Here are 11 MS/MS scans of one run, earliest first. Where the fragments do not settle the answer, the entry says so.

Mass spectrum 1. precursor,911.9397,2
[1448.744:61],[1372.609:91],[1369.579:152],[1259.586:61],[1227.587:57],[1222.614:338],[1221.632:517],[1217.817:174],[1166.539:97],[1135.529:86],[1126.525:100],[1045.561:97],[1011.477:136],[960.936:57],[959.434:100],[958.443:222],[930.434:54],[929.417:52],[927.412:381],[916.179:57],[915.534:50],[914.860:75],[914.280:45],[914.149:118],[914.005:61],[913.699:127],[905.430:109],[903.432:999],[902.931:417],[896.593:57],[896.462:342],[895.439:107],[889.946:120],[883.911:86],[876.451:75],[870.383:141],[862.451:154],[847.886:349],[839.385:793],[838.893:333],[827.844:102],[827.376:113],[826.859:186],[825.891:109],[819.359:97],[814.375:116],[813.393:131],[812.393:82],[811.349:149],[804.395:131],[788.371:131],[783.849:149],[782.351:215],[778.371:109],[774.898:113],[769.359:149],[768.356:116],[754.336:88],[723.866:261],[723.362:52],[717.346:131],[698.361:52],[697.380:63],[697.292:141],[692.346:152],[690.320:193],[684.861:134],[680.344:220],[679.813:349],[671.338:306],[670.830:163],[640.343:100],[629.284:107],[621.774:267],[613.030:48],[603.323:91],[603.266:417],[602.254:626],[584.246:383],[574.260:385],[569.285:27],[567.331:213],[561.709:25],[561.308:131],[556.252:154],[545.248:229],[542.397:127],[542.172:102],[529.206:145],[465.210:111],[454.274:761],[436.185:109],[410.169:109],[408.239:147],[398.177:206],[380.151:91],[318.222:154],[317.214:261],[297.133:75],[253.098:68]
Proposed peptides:
#1 TFESHPIDQAGADHGIK [confident, 99%]
Molecular formula: C79H119N23O27
Share of listed intensity explained: 39%
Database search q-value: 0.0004
Peak annotations:
  317.214 y3 +GIK
  454.274 y4 +H
  640.343 y6 +AD
  896.462 y9 +QAG
  1011.477 y10 +D
  1221.632 y12 +PI
  723.362 y14++ +SH
  602.254 b5
  812.393 b7 +PI
  927.412 b8 +D
  1126.525 b10 +QA
  1369.579 b13 +GAD
  782.351 b15++ +HG
  838.893 b16++ +I
  680.344 y7-NH3
  670.830 y13-H2O++
  671.338 y13-NH3++
  584.246 b5-H2O
  574.260 a5
  902.931 parent-H2O++
  903.432 parent-NH3++

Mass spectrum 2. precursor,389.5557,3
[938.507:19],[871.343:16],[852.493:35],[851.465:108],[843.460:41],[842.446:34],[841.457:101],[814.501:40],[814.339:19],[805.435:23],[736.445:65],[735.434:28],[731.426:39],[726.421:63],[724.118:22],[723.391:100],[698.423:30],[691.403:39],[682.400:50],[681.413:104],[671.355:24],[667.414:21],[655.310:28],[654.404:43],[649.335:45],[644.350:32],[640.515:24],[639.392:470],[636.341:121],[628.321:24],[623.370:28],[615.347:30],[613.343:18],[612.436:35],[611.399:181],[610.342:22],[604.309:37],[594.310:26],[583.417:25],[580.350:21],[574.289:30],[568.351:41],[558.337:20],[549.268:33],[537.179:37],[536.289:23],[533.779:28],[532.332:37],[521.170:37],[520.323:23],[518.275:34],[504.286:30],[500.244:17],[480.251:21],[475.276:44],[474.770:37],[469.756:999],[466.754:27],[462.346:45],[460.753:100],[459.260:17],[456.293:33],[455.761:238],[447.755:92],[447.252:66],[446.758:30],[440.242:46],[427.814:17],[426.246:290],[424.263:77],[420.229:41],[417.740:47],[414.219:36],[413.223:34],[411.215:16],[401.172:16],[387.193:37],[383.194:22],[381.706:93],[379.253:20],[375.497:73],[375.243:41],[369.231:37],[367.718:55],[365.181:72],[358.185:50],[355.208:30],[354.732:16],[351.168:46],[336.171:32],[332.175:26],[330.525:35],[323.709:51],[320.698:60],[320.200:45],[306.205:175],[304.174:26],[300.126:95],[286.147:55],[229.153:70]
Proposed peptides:
#1 IDTTPLITHR [likely, 70%]
Peak annotations:
  413.223 y3 +THR
  639.392 y5 +LI
  320.200 y5++
  736.445 y6 +P
  518.275 y9-H2O++

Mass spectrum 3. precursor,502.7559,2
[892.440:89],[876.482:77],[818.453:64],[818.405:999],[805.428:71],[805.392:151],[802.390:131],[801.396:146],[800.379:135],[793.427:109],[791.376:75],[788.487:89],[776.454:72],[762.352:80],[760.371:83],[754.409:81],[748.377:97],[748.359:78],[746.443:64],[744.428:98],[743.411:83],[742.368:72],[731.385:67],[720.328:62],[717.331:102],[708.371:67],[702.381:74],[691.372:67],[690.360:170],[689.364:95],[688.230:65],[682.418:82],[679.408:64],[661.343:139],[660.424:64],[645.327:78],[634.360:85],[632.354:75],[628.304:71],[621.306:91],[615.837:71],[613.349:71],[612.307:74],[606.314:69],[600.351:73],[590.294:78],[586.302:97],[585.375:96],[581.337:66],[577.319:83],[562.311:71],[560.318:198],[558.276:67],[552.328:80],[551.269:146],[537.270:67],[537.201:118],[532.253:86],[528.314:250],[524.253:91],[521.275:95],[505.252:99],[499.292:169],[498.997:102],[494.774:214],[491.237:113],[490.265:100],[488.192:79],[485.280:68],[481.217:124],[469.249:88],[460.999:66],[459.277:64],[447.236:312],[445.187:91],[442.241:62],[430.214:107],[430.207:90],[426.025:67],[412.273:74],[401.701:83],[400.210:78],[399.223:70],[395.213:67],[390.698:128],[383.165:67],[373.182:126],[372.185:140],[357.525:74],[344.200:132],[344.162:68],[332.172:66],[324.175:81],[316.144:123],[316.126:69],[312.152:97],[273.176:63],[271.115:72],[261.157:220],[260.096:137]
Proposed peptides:
#1 SVEELWNK [confident, 99%]
Molecular formula: C45H69N11O15
Share of listed intensity explained: 22%
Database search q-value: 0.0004
Peak annotations:
  261.157 y2 +NK
  447.236 y3 +W
  560.318 y4 +L
  689.364 y5 +E
  818.405 y6 +E
  316.144 b3 +SVE
  445.187 b4 +E
  558.276 b5 +L
  430.207 y3-NH3
  800.379 y6-H2O

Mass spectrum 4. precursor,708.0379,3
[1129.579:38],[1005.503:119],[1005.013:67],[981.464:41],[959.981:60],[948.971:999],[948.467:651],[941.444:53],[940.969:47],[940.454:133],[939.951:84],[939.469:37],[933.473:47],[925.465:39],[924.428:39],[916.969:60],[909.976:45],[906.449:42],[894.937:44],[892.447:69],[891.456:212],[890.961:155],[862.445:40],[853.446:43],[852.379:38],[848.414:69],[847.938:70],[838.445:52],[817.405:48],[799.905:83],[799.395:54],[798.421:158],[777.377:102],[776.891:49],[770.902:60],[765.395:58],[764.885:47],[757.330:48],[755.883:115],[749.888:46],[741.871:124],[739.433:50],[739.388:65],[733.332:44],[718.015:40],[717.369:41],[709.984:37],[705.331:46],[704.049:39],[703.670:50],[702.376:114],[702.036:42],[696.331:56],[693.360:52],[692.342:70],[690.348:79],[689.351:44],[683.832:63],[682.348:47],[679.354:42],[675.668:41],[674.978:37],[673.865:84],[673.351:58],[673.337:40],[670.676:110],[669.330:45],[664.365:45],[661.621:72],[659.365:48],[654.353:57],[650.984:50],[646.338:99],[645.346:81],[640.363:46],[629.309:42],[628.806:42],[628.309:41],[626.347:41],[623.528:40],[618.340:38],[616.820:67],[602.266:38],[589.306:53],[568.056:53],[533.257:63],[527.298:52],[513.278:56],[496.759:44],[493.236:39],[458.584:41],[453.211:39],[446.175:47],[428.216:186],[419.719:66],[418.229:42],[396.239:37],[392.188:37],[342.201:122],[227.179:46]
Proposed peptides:
#1 LIDGQLVQHGNGIMLDGDVK [confident, 99%]
Molecular formula: C91H152N26O30S
Share of listed intensity explained: 49%
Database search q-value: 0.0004
Peak annotations:
  418.229 y4
  533.257 y5 +D
  646.338 y6 +L
  777.377 y7 +M
  628.309 y12++
  692.342 y13++ +Q
  741.871 y14++ +V
  798.421 y15++ +L
  862.445 y16++ +Q
  890.961 y17++ +G
  948.467 y18++ +D
  1005.013 y19++ +I
  227.179 b2 +LI
  342.201 b3 +D
  640.363 b6 +GQL
  739.433 b7 +V
  616.820 b12++
  673.351 b13++ +I
  629.309 y6-NH3
  683.832 y13-NH3++
  853.446 y16-H2O++
  939.469 y18-H2O++
  939.951 y18-NH3++
  664.365 b13-H2O++
  702.036 parent-H2O+++
  628.806 y12++ isotope
  891.456 y17++ isotope
  940.454 y18-NH3++ isotope
  948.971 y18++ isotope

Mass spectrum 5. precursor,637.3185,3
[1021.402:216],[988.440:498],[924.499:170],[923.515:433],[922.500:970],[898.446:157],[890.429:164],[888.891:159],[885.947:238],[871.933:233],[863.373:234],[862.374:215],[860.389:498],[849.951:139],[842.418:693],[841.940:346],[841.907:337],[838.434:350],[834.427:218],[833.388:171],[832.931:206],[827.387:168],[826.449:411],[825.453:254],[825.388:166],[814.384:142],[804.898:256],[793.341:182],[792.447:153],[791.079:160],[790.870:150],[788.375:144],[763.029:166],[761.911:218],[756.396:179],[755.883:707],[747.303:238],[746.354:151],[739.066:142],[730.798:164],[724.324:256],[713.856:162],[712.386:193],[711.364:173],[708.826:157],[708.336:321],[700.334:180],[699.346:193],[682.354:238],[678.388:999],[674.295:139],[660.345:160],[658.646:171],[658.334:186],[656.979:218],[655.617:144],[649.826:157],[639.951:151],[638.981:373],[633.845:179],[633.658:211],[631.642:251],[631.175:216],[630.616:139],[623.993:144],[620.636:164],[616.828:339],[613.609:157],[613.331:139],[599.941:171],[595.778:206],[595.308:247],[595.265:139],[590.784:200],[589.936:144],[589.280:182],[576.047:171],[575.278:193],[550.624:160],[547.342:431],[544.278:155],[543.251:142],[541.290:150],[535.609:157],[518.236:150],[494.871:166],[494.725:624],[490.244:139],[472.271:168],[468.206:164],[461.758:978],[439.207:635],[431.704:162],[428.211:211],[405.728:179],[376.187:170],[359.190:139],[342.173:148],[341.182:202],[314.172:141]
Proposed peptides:
#1 LNMKEEDQPFMTVSLK [probable, 90%]
Molecular formula: C83H136N20O27S2
Share of listed intensity explained: 27%
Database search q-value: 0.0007
Protein match: Biopolymer transporter ExbD (CE91St7_22840, A0A076J5A3)
Peak annotations:
  547.342 y5
  678.388 y6 +M
  825.453 y7 +F
  922.500 y8 +P
  461.758 y8++
  841.907 y14++
  860.389 b7
  988.440 b8 +Q
  494.725 b8++
  543.251 b9++ +P
  833.388 y14-NH3++
  890.429 y15-NH3++
  724.324 b12-NH3++
  631.642 parent-NH3+++

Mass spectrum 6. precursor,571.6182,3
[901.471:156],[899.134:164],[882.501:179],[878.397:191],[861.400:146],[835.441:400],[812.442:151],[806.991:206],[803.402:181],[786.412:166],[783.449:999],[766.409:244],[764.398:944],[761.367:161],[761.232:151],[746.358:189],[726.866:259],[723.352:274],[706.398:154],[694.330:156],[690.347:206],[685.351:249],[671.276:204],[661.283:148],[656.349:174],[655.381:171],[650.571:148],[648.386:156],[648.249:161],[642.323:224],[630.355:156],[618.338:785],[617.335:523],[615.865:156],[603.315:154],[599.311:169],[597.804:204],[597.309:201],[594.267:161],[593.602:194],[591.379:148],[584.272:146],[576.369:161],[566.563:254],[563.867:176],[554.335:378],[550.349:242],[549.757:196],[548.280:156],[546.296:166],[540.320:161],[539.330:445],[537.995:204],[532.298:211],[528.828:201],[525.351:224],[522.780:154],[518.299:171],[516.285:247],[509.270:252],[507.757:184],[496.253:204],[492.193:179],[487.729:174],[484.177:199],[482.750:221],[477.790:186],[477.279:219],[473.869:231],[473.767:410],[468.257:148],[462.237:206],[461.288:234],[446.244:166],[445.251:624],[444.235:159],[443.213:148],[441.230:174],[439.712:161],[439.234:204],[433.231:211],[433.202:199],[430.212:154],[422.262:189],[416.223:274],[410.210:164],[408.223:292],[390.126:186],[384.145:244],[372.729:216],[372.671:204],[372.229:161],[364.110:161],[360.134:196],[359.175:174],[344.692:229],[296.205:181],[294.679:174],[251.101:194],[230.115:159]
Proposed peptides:
#1 AIYGDPNFAFTAGNVR [probable, 90%]
Molecular formula: C78H113N21O23
Share of listed intensity explained: 15%
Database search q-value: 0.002
Peak annotations:
  445.251 y4
  516.285 y5 +A
  617.335 y6 +T
  764.398 y7 +F
  835.441 y8 +A
  597.309 y11++ +PNF
  878.397 b8
  482.750 y9-H2O++

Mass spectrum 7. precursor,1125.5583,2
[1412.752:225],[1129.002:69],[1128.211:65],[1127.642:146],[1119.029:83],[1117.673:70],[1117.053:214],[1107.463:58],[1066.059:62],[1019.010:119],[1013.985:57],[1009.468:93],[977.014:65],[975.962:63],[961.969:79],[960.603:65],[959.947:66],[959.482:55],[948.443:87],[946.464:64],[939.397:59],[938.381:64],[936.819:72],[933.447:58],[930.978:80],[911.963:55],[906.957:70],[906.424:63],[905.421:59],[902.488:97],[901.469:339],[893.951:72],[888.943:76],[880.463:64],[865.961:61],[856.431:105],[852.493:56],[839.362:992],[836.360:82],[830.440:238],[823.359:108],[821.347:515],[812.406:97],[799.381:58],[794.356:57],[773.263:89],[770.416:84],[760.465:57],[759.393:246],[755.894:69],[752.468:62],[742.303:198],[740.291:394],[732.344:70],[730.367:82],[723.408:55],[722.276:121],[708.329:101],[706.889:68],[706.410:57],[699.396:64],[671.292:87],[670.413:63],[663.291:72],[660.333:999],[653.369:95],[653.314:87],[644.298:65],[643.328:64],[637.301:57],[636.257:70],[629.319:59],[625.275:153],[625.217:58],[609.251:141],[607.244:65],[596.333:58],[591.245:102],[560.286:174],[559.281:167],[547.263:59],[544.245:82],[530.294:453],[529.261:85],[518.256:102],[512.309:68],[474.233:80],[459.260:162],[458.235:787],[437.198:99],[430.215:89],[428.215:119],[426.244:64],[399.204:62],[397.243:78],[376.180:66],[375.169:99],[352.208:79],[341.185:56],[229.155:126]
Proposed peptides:
#1 VDSYGSMVPISNVAAVTTPDAR [probable, 90%]
Molecular formula: C96H156N26O34S
Share of listed intensity explained: 44%
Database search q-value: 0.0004
Protein match: Ribosome-recycling factor (frr, A0A076J0B7)
Peak annotations:
  458.235 y4
  559.281 y5 +T
  660.333 y6 +T
  759.393 y7 +V
  830.440 y8 +A
  901.469 y9 +A
  609.251 b6
  740.291 b7 +M
  839.362 b8 +V
  856.431 y17-NH3++
  591.245 b6-H2O
  722.276 b7-H2O
  821.347 b8-H2O
  1117.053 parent-NH3++
  375.169 GSMV internal
  397.243 VPIS internal

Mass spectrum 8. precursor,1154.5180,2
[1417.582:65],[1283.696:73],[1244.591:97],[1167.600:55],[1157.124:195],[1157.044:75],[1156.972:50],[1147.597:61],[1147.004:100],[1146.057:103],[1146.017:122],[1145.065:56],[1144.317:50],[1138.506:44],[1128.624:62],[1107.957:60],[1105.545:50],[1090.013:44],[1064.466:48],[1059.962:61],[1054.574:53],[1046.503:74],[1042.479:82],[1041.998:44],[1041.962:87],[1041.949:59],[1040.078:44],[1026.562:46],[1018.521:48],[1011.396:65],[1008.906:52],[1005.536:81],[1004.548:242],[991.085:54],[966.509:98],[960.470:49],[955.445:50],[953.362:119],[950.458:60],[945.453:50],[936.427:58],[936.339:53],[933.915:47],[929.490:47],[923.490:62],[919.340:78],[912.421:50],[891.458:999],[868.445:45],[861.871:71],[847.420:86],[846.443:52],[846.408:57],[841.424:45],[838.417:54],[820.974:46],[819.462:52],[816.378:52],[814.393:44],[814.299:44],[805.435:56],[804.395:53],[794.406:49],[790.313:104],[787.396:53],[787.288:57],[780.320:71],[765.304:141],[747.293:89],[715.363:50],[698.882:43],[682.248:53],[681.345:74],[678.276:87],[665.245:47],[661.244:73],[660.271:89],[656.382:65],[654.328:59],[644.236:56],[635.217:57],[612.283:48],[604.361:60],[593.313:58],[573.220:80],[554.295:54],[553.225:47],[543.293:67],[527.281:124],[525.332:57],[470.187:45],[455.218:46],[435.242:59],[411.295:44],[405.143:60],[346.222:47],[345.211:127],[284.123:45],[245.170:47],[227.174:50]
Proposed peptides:
#1 IDGDNYSGMGMYIPNSFTTPK [probable, 90%]
Molecular formula: C101H150N24O34S2
Share of listed intensity explained: 31%
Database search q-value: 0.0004
Peak annotations:
  345.211 y3 +TPK
  794.406 y7
  891.458 y8 +P
  1004.548 y9 +I
  1167.600 y10 +Y
  678.276 b6
  765.304 b7 +S
  953.362 b9 +GM
  1417.582 b13
  660.271 b6-H2O
  661.244 b6-NH3
  747.293 b7-H2O
  936.339 b9-NH3
  1146.017 parent-NH3++

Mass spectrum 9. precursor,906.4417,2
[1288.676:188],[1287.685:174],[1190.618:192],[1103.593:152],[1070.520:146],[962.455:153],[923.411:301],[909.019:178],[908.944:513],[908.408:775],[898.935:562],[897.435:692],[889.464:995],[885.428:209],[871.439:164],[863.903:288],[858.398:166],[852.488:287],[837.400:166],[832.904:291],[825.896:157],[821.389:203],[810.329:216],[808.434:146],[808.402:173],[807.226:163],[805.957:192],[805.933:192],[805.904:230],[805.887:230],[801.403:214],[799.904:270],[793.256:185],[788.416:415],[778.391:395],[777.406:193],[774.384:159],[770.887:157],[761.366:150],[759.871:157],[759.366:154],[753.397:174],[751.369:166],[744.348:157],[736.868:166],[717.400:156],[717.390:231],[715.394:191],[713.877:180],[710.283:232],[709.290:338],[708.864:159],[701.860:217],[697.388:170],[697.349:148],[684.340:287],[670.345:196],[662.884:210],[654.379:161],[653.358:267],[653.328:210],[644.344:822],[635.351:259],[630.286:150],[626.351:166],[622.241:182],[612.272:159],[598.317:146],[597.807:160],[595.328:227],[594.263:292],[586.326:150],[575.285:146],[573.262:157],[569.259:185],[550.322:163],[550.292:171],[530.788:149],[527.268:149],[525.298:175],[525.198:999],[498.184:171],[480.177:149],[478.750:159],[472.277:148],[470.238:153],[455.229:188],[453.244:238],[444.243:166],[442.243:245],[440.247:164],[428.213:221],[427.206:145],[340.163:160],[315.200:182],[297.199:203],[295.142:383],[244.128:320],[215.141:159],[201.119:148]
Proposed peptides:
#1 FFDDPSTITEEEILR [confident, 99%]
Molecular formula: C81H122N18O29
Share of listed intensity explained: 29%
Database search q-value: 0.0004
Protein match: Elongation factor G (fusA, A0A5C6KWV3)
Peak annotations:
  788.416 y6
  889.464 y7 +T
  1103.593 y9 +TI
  1190.618 y10 +S
  1287.685 y11 +P
  644.344 y11++
  701.860 y12++ +D
  759.366 y13++ +D
  832.904 y14++ +F
  295.142 b2 +FF
  525.198 b4 +DD
  622.241 b5 +P
  709.290 b6 +S
  810.329 b7 +T
  923.411 b8 +I
  871.439 y7-H2O
  897.435 parent-H2O++
  759.871 y13++ isotope

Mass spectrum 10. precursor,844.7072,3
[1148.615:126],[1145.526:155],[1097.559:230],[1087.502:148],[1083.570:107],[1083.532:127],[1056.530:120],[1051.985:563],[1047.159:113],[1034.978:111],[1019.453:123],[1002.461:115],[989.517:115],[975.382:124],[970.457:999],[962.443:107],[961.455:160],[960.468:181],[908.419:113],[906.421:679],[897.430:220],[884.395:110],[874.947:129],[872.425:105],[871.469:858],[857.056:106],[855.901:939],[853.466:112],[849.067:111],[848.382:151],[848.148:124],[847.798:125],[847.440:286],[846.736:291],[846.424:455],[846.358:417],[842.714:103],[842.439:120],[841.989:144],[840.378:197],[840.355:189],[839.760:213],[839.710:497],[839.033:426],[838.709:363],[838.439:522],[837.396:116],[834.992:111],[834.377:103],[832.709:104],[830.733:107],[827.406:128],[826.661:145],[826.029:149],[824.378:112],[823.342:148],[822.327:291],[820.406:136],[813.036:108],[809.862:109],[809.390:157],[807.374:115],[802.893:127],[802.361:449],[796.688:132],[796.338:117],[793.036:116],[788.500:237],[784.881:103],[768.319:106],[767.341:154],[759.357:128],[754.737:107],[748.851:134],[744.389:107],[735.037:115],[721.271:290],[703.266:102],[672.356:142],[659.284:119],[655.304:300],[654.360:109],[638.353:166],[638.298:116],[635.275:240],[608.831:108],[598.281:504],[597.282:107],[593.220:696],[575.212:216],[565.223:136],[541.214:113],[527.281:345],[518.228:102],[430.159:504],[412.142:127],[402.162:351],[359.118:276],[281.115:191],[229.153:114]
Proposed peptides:
#1 GADDAYQTGSALISFHMPFNDM(+15.99)K [likely, 80%]
#2 GADDAYQTGSALISFHM(+15.99)PFNDMK [unlikely, 10%]
Localization is not certain.
Protein match: NigD-like C-terminal beta sandwich domain-containing protein (CE91St7_28160, A0A076IR86)
Peak annotations under the best match:
  767.341 y6
  518.228 y8++ +HM
  635.275 y10++ +SF
  827.406 y14++
  855.901 y15++ +G
  906.421 y16++ +T
  970.457 y17++ +Q
  1051.985 y18++ +Y
  1087.502 y19++ +A
  359.118 b4
  430.159 b5 +A
  593.220 b6 +Y
  721.271 b7 +Q
  822.327 b8 +T
  834.377 y7-CH4SO
  897.430 y16-H2O++
  961.455 y17-H2O++
  412.142 b5-H2O
  575.212 b6-H2O
  703.266 b7-H2O
  402.162 a5
  565.223 a6
  838.709 parent-H2O+++
  839.033 parent-NH3+++

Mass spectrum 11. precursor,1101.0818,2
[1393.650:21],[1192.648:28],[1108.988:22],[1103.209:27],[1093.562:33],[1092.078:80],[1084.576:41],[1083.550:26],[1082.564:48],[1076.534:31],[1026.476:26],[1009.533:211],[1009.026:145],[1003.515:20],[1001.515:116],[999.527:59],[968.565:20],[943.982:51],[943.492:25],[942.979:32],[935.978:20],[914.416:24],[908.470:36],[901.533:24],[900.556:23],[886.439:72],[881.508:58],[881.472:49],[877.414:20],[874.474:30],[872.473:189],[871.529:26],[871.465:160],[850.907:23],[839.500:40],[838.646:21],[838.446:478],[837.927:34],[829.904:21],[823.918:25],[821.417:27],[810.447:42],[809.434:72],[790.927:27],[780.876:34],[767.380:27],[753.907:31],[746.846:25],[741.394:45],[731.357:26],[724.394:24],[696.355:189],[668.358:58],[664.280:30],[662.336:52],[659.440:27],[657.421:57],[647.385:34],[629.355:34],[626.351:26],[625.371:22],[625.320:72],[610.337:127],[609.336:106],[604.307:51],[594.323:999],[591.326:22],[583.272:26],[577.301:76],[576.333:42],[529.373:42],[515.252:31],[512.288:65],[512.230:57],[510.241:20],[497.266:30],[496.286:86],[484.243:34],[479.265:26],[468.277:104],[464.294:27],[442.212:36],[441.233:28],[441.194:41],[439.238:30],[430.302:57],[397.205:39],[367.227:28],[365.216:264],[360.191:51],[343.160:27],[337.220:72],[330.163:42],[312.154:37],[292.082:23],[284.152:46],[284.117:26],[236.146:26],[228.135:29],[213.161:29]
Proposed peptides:
#1 IAPDVEALAEEYKDQVIIGK [confident, 99%]
Molecular formula: C99H161N23O33
Share of listed intensity explained: 23%
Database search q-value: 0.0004
Protein match: Thioredoxin (trxA, A0A076IT73)
Peak annotations:
  430.302 y4
  529.373 y5 +V
  657.421 y6 +Q
  900.556 y8 +KD
  1192.648 y10 +EY
  1009.026 y18++
  397.205 b4
  496.286 b5 +V
  625.320 b6 +E
  696.355 b7 +A
  809.434 b8 +L
  1009.533 b10 +AE
  886.439 b16++
  942.979 b17++ +I
  999.527 b18++ +I
  668.358 a7
  1092.078 parent-H2O++
  312.154 PDV internal
  343.160 DQV internal
  441.194 PDVE internal
  512.230 PDVEA internal

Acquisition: Organism of origin: Phocaeicola dorei CL02T00C15. The study asks how Bacteroides species change Clostridioides difficile toxin expression in mixed biofilms. Proteomics compares Phocaeicola (Bacteroides) dorei biofilms grown alone with biofilms co-cultured with C. difficile, three biological replicates each. The sample: strain: CL02T00C15; medium: SAB+ broth. Protein cleavage by trypsin. These spectra were measured on timsTOF Pro.